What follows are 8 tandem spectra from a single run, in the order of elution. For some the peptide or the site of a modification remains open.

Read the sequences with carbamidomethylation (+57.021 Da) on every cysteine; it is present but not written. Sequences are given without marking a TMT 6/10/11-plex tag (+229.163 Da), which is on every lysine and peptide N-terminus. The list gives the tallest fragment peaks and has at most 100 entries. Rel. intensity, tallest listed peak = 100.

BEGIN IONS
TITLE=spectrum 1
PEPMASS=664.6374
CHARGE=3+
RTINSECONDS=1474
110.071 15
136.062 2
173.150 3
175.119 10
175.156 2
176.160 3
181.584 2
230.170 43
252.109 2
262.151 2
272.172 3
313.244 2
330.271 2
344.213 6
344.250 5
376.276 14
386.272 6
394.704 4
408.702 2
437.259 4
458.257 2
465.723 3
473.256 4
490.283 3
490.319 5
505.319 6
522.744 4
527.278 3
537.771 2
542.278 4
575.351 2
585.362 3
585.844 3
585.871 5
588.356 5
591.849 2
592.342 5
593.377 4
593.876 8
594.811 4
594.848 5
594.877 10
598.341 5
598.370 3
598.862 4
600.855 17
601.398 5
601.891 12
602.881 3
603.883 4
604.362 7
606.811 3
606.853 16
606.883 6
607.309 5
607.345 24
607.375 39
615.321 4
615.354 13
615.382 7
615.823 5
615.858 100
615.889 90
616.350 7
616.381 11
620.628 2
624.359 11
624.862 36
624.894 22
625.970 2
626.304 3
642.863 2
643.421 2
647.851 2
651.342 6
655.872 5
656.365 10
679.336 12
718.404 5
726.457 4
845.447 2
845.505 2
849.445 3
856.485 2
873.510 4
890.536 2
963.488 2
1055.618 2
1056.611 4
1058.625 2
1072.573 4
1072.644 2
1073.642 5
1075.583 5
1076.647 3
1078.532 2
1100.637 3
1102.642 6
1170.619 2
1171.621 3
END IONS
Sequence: NES(ph)HHNNMNNNK at M+1
Reliability: fairly confident, 90%
Other contenders: none in contention
Monoisotopic mass: 1989.8882 Da
Explained intensity: 16%
Protein: ubiquitinyl hydrolase 1 (PF3D7_1408700, Q8IM09)
Interpreted peaks: y1+ at 376.276; y2+ at 490.319; y3+ at 604.362; y4+ at 718.404; y5+ at 849.445; y6+ at 963.488; b1+ at 344.213; b2+ at 473.256; b3-H3PO4+ at 542.278; b4-H3PO4+ at 679.336; b5-H3PO4++ at 408.702; b6-H3PO4++ at 465.723; b7-H3PO4++ at 522.744; imm H at 110.071; whole tag at 230.170

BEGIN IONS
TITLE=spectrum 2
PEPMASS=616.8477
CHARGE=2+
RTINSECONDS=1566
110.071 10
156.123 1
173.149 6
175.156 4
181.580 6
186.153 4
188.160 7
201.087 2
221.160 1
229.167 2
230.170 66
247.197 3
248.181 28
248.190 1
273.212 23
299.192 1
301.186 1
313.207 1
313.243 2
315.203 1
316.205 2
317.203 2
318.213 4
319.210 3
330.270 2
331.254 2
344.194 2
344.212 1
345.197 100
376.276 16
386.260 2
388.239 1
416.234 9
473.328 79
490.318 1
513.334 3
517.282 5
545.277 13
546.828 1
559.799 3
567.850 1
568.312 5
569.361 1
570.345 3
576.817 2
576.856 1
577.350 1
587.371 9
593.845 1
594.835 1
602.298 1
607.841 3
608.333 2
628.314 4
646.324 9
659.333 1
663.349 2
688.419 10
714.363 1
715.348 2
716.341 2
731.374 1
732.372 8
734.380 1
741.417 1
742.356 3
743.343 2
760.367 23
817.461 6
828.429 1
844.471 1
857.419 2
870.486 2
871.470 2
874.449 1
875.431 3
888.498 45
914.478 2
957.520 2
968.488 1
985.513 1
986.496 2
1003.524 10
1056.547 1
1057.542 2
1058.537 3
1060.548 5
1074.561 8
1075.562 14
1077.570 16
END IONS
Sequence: N(deam)AETNPK
Reliability: confident, 99%
Other contenders: none in contention
Monoisotopic mass: 1231.6814 Da
Explained intensity: 65%
Interpreted peaks: y1+ at 376.276; y2+ at 473.328; y3+ at 587.371; y4+ at 688.419; y5+ at 817.461; y6+ at 888.498; b1+ at 345.197; b2+ at 416.234; b3+ at 545.277; b4+ at 646.324; b5+ at 760.367; b6+ at 857.419; y3-H2O+ at 569.361; y3-NH3+ at 570.345; y6-H2O+ at 870.486; y6-NH3+ at 871.470; b4-H2O+ at 628.314; b5-H2O+ at 742.356; b5-NH3+ at 743.343; a1+ at 317.203; a2+ at 388.239; a3+ at 517.282; a5+ at 732.372; p-H2O++ at 607.841; p-NH3++ at 608.333; internal AE at 201.087; whole tag at 230.170

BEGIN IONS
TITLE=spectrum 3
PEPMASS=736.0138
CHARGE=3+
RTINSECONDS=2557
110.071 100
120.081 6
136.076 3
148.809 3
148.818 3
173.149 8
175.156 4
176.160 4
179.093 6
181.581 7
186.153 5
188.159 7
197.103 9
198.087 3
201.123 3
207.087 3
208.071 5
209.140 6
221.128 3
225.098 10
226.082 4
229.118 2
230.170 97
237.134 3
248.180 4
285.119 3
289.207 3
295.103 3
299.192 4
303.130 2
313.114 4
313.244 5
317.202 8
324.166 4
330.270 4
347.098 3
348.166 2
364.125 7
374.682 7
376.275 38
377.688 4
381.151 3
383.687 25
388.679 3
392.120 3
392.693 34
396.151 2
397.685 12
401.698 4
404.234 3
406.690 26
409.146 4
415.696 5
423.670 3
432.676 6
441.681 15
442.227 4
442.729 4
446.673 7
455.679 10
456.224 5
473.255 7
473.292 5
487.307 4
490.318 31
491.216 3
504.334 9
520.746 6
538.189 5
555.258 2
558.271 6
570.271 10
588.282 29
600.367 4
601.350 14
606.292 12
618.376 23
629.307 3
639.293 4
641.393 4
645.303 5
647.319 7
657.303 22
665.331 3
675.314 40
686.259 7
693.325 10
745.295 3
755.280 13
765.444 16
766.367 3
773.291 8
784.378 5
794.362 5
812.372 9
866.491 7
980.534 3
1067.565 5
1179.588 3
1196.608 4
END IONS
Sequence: SSS(ph)N(deam)SHVESNTFQNK at M+1
Reliability: fairly confident, 90%
Other contenders: none in contention
Monoisotopic mass: 2204.0153 Da
Explained intensity: 62%
Protein: Uncharacterized protein (PF3D7_1353100, Q8IDG9)
Interpreted peaks: y1+ at 376.275; y2+ at 490.318; y3+ at 618.376; y4+ at 765.444; y5+ at 866.491; y6+ at 980.534; y7+ at 1067.565; y8+ at 1196.608; b1+ at 317.202; b2+ at 404.234; b4+ at 686.259; b5+ at 773.291; b6++ at 455.679; y2-NH3+ at 473.292; y3-H2O+ at 600.367; y3-NH3+ at 601.350; y8-NH3+ at 1179.588; b3-H3PO4+ at 473.255; b4-H3PO4+ at 588.282; b5-H3PO4+ at 675.314; b5-H2O+ at 755.280; b6-H3PO4+ at 812.372; b6-H3PO4++ at 406.690; b6-H2O++ at 446.673; b7-H3PO4++ at 456.224; b8-H3PO4++ at 520.746; a1+ at 289.207; a5+ at 745.295; internal SH-CO at 197.103; internal VE-CO at 201.123; internal SH-H2O at 207.087; internal HV-CO at 209.140; internal SH at 225.098; internal VE at 229.118; internal HV at 237.134; internal SNT-H2O at 285.119; internal SNT at 303.130; internal SHV at 324.166; imm H at 110.071; imm F at 120.081; whole tag at 230.170

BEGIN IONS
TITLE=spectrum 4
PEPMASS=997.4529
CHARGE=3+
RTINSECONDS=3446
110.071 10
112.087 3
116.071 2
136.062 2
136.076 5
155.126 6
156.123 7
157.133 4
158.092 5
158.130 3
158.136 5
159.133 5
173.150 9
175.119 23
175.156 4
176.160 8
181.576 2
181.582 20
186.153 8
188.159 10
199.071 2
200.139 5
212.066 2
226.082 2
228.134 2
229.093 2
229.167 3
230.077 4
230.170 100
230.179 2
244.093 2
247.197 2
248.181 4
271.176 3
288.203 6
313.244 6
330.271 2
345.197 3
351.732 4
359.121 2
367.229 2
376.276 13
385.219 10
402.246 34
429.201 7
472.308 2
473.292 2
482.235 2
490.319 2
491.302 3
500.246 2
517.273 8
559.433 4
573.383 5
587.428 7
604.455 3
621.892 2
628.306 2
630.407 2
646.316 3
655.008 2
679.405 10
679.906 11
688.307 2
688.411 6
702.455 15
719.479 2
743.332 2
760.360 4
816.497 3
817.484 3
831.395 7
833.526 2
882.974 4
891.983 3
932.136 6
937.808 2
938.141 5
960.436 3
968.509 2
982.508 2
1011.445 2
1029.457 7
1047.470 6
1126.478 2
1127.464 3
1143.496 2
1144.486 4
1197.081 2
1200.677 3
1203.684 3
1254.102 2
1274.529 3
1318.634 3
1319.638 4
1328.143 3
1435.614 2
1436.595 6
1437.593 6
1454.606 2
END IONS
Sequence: KDNKS(ph)DY(ph)EN(deam)SEANEDNIR at M+1
Reliability: leaning, 75%
Other contenders: KDNKS(ph)DY(ph)ENSEANEDNIR at M+2, doubtful, 10%
A deamidated peptide is hard to tell from a heavier isotope of the unmodified one.
Interpreted peaks for the leading candidate: y1+ at 175.119; y2+ at 288.203; y3+ at 402.246; y4+ at 517.273; y5+ at 646.316; y6+ at 760.360; y7+ at 831.395; y8+ at 960.436; y9+ at 1047.470; b1+ at 587.428; b2+ at 702.455; b2++ at 351.732; b3+ at 816.497; y1-NH3+ at 158.092; y2-NH3+ at 271.176; y3-NH3+ at 385.219; y4-NH3+ at 500.246; y5-H2O+ at 628.306; y6-NH3+ at 743.332; y9-H2O+ at 1029.457; y10-H2O+ at 1144.486; b5-H3PO4++ at 621.892; b6-H3PO4++ at 679.405; a1+ at 559.433; internal NED at 359.121; imm R-NH3 at 112.087; imm Y at 136.076; whole tag at 230.170; b6-H3PO4++ 13C at 679.906

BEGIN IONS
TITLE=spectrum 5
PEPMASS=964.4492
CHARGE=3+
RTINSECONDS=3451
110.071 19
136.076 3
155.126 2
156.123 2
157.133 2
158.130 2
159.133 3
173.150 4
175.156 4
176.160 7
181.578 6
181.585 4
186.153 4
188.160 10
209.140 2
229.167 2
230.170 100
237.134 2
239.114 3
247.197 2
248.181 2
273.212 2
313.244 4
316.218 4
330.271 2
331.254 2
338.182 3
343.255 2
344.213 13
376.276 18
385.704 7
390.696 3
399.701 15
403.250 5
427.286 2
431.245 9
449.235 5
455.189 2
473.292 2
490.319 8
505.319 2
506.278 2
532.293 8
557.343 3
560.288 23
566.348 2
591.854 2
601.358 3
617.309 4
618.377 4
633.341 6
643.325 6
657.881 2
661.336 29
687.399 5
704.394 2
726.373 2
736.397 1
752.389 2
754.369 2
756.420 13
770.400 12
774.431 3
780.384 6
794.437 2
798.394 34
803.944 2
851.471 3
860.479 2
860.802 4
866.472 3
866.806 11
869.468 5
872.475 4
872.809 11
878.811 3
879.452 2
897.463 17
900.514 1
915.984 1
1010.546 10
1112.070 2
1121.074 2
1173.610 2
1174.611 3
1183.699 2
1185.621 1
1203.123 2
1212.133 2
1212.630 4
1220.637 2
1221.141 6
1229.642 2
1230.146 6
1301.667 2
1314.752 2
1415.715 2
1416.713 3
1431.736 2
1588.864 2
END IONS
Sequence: NSETHVIYQNS(ph)KS(ph)S(ph)QNK
Reliability: fairly confident, 85%
Other contenders: NSETHVIY(ph)QNS(ph)KSS(ph)QNK, doubtful, 10%
Localization is not certain.
Monoisotopic mass: 2890.3273 Da
Explained intensity: 66%
Protein: Uncharacterized protein (PF3D7_0217600, O96256)
Interpreted peaks for the leading candidate: y1+ at 376.276; y2+ at 490.319; y3+ at 618.377; b1+ at 344.213; b2+ at 431.245; b3+ at 560.288; b4+ at 661.336; b5+ at 798.394; b5++ at 399.701; b6+ at 897.463; b6++ at 449.235; b7+ at 1010.546; b8+ at 1173.610; b9+ at 1301.667; b10+ at 1415.715; y2-NH3+ at 473.292; y4-H3PO4+ at 687.399; b4-H2O+ at 643.325; b5-H2O+ at 780.384; b5-H2O++ at 390.696; b6-H2O+ at 879.452; a1+ at 316.218; a2+ at 403.250; a3+ at 532.293; a4+ at 633.341; a5+ at 770.400; a6+ at 869.468; internal HV-CO at 209.140; internal HV at 237.134; internal TH at 239.114; internal THV at 338.182; internal SETH at 455.189; imm H at 110.071; imm Y at 136.076; whole tag at 230.170; b8+ 13C at 1174.611; b10+ 13C at 1416.713

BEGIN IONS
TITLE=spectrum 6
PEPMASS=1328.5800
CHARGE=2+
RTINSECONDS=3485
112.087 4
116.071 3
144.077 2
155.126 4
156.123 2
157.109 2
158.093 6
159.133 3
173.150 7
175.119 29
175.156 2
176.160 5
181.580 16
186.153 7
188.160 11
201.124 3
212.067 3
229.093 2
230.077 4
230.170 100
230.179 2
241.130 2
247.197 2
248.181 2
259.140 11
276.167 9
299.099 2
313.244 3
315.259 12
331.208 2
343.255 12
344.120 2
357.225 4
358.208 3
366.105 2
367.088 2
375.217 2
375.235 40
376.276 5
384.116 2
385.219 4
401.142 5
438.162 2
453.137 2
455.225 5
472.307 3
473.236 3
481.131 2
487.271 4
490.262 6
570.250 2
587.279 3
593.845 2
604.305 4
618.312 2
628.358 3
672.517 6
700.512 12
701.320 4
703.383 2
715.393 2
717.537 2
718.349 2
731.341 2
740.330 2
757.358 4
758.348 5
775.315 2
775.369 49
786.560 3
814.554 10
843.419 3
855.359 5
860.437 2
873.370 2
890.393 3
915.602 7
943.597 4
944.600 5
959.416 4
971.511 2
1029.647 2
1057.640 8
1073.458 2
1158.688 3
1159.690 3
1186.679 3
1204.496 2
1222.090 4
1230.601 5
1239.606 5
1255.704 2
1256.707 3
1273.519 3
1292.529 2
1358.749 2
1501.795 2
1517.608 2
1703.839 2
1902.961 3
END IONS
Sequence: LKNENES(ph)MNS(ph)DGNNDVTR at M+1
Reliability: confident, 99%
Other contenders: none in contention
Monoisotopic mass: 2654.1450 Da
Explained intensity: 71%
Protein: mRNA-decapping enzyme subunit 1, putative (PF3D7_1032100, Q8IJ85)
Interpreted peaks: y1+ at 175.119; y2+ at 276.167; y3+ at 375.235; y4+ at 490.262; y5+ at 604.305; y6+ at 718.349; y7+ at 775.369; y8+ at 890.393; b1+ at 343.255; b2+ at 700.512; b3+ at 814.554; b4+ at 943.597; b5+ at 1057.640; b6+ at 1186.679; y1-H2O+ at 157.109; y1-NH3+ at 158.093; y2-NH3+ at 259.140; y3-H2O+ at 357.225; y3-NH3+ at 358.208; y4-NH3+ at 473.236; y5-NH3+ at 587.279; y6-NH3+ at 701.320; y7-H2O+ at 757.358; y7-NH3+ at 758.348; y8-NH3+ at 873.370; y9-H3PO4+ at 959.416; y10-H3PO4+ at 1073.458; y11-H3PO4+ at 1204.496; b7-H3PO4+ at 1255.704; a1+ at 315.259; a2+ at 672.517; a3+ at 786.560; a4+ at 915.602; a5+ at 1029.647; a6+ at 1158.688; internal VT at 201.124; internal NN at 229.093; internal ND at 230.077; internal NND at 344.120; internal DGNN at 401.142; internal KN at 472.307; internal KNEN at 715.393; imm R-NH3 at 112.087; whole tag at 230.170; b4+ 13C at 944.600; a6+ 13C at 1159.690; b7-H3PO4+ 13C at 1256.707

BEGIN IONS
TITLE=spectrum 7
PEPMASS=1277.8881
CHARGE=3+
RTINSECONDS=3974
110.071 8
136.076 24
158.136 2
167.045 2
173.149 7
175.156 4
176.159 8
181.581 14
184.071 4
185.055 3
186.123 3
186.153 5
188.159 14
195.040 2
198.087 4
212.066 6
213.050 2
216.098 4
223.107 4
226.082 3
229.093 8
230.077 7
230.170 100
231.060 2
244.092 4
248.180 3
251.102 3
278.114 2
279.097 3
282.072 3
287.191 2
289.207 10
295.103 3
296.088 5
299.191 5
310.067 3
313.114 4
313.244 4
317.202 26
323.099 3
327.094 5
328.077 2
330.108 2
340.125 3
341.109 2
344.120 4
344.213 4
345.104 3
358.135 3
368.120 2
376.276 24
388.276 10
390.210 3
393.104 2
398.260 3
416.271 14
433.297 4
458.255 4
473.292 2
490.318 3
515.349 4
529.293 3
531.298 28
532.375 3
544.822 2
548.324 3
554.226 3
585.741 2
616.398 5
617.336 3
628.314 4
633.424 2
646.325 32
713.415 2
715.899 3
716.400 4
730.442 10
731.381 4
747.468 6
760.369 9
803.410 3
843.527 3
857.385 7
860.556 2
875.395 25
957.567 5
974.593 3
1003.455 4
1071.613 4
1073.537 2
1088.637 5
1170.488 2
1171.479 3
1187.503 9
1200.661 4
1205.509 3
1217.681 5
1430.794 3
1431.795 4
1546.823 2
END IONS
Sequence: SVDDNDQSDYNNDQS(ph)YDDNVENNINTRK at M+2
Reliability: doubtful, 35%
Other contenders: SVDDNDQSDYNNDQSY(ph)DDNVENNINTRK at M+2, doubtful, 30%; SVDDNDQSDY(ph)NNDQSYDDNVENNINTRK at M+2, doubtful, 20%; SVDDNDQS(ph)DYNNDQSYDDNVENNINTRK at M+2, doubtful, 15%
Localization is not certain.
Protein: Nucleoporin NUP221, putative (PF3D7_0905100, Q8I398)
Interpreted peaks for the leading candidate: y1+ at 376.276; y2+ at 532.375; y3+ at 633.424; y4+ at 747.468; y5+ at 860.556; y6+ at 974.593; y7+ at 1088.637; y7++ at 544.822; y8+ at 1217.681; y10+ at 1430.794; y10++ at 715.899; b1+ at 317.202; b2+ at 416.271; b3+ at 531.298; b4+ at 646.325; b5+ at 760.369; b6+ at 875.395; b7+ at 1003.455; b9+ at 1205.509; y2-NH3+ at 515.349; y3-NH3+ at 616.398; y4-NH3+ at 730.442; y5-NH3+ at 843.527; y6-NH3+ at 957.567; y7-NH3+ at 1071.613; y8-NH3+ at 1200.661; b2-H2O+ at 398.260; b4-H2O+ at 628.314; b6-H2O+ at 857.385; b9-H2O+ at 1187.503; a1+ at 289.207; a2+ at 388.276; internal QS-H2O at 198.087; internal QS at 216.098; internal NN at 229.093; internal DN at 230.077; internal DD at 231.060; internal DQ at 244.092; internal DY-CO at 251.102; internal YN at 278.114; internal DY at 279.097; internal NND at 344.120; internal DDN at 345.104; internal NDQ at 358.135; imm Y at 136.076; whole tag at 230.170; y10++ 13C at 716.400; y10+ 13C at 1431.795

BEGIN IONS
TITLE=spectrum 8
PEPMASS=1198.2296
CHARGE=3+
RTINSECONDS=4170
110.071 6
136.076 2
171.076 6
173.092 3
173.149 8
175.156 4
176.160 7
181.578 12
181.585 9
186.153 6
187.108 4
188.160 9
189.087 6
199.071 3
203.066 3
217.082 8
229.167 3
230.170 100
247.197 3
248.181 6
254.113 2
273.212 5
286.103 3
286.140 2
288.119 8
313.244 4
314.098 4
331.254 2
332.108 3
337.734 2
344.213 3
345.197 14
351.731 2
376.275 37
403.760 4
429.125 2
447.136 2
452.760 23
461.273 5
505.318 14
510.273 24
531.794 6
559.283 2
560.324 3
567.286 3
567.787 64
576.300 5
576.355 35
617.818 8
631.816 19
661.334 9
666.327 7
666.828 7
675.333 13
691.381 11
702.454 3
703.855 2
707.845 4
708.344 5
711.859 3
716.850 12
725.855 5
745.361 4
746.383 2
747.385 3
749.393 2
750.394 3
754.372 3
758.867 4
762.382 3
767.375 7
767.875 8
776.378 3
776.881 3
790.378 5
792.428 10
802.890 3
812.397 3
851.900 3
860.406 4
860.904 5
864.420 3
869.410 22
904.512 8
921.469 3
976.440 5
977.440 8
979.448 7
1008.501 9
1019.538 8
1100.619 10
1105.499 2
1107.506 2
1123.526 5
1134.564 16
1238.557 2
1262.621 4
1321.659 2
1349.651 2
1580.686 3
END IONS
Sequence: DKSDDDQSTTADVLSTDTDDSETDAEK at M+1
Reliability: confident, 99%
Other contenders: none in contention
Monoisotopic mass: 3590.6687 Da
Explained intensity: 71%
Protein: Rhoptry neck protein 3 (PF3D7_1252100, Q8I4R5)
Interpreted peaks: y1+ at 376.275; y2+ at 505.318; y3+ at 576.355; y4+ at 691.381; y5+ at 792.428; y6+ at 921.469; y7+ at 1008.501; y8+ at 1123.526; y9+ at 1238.557; b1+ at 345.197; b2+ at 702.454; b2++ at 351.731; b4+ at 904.512; b4++ at 452.760; b5+ at 1019.538; b5++ at 510.273; b6+ at 1134.564; b6++ at 567.787; b7+ at 1262.621; b7++ at 631.816; b8+ at 1349.651; b8++ at 675.333; b9++ at 725.855; b10++ at 776.378; b12++ at 869.410; y16-H2O++ at 976.440; b8-H2O++ at 666.327; b9-H2O++ at 716.850; b10-H2O++ at 767.375; b11-H2O++ at 802.890; b12-H2O++ at 860.406; b12-NH3++ at 860.904; a8+ at 1321.659; internal ST-H2O at 171.076; internal TA at 173.092; internal ST at 189.087; internal TD-H2O at 199.071; internal SD at 203.066; internal TD at 217.082; internal ADV at 286.140; internal TAD at 288.119; internal DTD-H2O at 314.098; internal DTD at 332.108; internal DTDD at 447.136; internal KSD at 560.324; whole tag at 230.170; b8-H2O++ 13C at 666.828; b10-H2O++ 13C at 767.875; b10++ 13C at 776.881

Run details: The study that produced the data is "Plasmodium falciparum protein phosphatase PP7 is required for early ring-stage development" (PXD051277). Sample origin: Plasmodium falciparum 3D7. Sample conditions: strain: 3D7 DiCre PP7-HA:loxP; material: schizonts (saponin-lysed parasite pellet); medium: RPMI 1640 with Albumax II in human erythrocytes; extract: SMOAC phosphopeptide enrichment, basic reversed-phase fractionation; tmt channels: vehicle (DMSO) vs rapamycin-induced PP7 disruption, 5 each; fraction: fraction 4. Protease: trypsin. Measured on Orbitrap Eclipse (HCD).